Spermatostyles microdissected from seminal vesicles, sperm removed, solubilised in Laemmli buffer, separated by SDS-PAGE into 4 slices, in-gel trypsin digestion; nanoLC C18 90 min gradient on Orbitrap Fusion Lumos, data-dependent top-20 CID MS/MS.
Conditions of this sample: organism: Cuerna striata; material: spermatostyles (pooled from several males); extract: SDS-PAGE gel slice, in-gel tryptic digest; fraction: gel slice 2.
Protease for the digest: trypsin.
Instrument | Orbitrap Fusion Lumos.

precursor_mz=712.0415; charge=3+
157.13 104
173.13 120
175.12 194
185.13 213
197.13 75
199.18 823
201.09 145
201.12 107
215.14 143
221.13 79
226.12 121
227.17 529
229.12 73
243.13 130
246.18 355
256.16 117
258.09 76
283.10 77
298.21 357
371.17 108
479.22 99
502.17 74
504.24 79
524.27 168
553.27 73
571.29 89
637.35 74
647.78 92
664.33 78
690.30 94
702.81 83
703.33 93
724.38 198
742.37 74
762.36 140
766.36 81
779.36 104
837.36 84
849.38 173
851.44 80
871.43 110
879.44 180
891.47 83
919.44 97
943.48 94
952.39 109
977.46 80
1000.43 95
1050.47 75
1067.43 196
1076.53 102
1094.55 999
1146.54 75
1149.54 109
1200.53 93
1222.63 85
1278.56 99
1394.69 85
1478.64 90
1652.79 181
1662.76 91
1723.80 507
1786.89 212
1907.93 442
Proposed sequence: IIAIAEEGDKPC(cam)ISLYDVK
Conf.: 0.99
Mods: carbamidomethylation on C12
Molecular formula: C95H156N22O31S
Calculated monoisotopic mass: 2133.1028 Da
Backbone bonds with an ion: 12 of 18
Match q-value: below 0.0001
Protein: Vps16 N-terminal domain-containing protein (g.23180, A0A1B6G3L0)
Neutral mass: 2133.103 Da
Fragment assignments:
157.13 104 n/a
173.13 120 int. IS-CO
175.12 194 n/a
185.13 213 int. IA
197.13 75 n/a
199.18 823 a2
201.09 145 int. AE
201.12 107 int. IS
215.14 143 n/a
221.13 79 n/a
226.12 121 n/a
227.17 529 b2
229.12 73 n/a
243.13 130 n/a
246.18 355 y2
256.16 117 int. AIA
258.09 76 int. PC(cam)
283.10 77 n/a
298.21 357 b3
371.17 108 int. PC(cam)I
479.22 99 n/a
502.17 74 n/a
504.24 79 n/a
524.27 168 y4
553.27 73 n/a
571.29 89 n/a
637.35 74 y5
647.78 92 n/a
664.33 78 n/a
690.30 94 n/a
702.81 83 n/a
703.33 93 n/a
724.38 198 y6
742.37 74 n/a
762.36 140 y13²⁺
766.36 81 n/a
779.36 104 n/a
837.36 84 n/a
849.38 173 n/a
851.44 80 n/a
871.43 110 n/a
879.44 180 n/a
891.47 83 n/a
919.44 97 n/a
943.48 94 n/a
952.39 109 n/a
977.46 80 n/a
1000.43 95 n/a
1050.47 75 n/a
1067.43 196 n/a
1076.53 102 y9-H2O
1094.55 999 y9
1146.54 75 n/a
1149.54 109 n/a
1200.53 93 n/a
1222.63 85 y10
1278.56 99 n/a
1394.69 85 y12
1478.64 90 n/a
1652.79 181 y14
1662.76 91 n/a
1723.80 507 y15
1786.89 212 n/a
1907.93 442 y17